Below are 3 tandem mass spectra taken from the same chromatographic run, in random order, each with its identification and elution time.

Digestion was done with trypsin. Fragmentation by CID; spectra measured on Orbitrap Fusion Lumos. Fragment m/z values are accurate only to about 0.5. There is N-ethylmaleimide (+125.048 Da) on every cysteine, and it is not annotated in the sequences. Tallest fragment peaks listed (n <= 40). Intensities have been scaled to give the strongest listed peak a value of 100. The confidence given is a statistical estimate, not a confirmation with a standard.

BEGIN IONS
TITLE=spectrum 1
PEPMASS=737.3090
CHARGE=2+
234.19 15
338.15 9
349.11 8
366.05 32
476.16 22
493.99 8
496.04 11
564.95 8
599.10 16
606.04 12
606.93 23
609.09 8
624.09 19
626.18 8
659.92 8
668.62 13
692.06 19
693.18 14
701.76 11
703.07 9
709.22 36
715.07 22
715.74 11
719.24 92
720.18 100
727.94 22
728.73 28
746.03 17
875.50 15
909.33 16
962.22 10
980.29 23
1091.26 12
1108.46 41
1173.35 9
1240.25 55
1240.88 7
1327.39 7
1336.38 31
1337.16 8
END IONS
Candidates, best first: {"HCQAYFSYDSK": "99%"}
Interpreted peaks: 234.19 [y2], 338.15 [a2], 349.11 [y3], 366.05 [b2], 476.16 [b3-H2O], 493.99 [b3], 564.95 [b4], 599.10 [y5], 659.92 [y10-H2O++], 668.62 [y10++], 746.03 [y6], 875.50 [b6], 909.33 [y7], 962.22 [b7], 980.29 [y8], 1108.46 [y9], 1240.25 [b9], 1327.39 [b10], 1336.38 [y10]
Retention time: 27.6 min

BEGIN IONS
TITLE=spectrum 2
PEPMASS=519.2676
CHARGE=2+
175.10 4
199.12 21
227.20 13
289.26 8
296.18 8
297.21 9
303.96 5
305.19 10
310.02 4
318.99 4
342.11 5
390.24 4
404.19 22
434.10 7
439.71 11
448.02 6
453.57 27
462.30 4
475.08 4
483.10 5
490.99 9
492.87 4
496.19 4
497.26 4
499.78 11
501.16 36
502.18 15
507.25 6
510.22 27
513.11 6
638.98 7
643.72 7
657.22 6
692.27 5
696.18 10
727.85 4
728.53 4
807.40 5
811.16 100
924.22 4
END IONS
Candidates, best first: {"LIDWAEYK": "99%"}
Interpreted peaks: 199.12 [a2], 227.20 [b2], 310.02 [y2], 342.11 [b3], 696.18 [y5], 728.53 [b6], 811.16 [y6]
Retention time: 49.4 min

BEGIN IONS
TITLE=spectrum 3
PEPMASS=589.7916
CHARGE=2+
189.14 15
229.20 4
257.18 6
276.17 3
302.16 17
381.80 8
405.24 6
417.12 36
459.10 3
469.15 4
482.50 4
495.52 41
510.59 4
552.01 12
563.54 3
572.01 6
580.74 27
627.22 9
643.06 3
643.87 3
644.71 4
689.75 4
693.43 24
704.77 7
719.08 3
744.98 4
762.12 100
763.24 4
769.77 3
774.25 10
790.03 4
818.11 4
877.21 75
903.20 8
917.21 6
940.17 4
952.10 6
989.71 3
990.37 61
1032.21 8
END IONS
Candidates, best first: {"GMLDPIFEEK": "99%"}
Interpreted peaks: 189.14 [b2], 276.17 [y2], 302.16 [b3], 381.80 [y6++], 405.24 [y3], 417.12 [b4], 495.52 [y8++], 552.01 [y4], 580.74 [precursor-H2O++], 627.22 [b6], 762.12 [y6], 763.24 [y6 13C], 774.25 [b7], 877.21 [y7], 903.20 [b8], 990.37 [y8], 1032.21 [b9]
Retention time: 74.6 min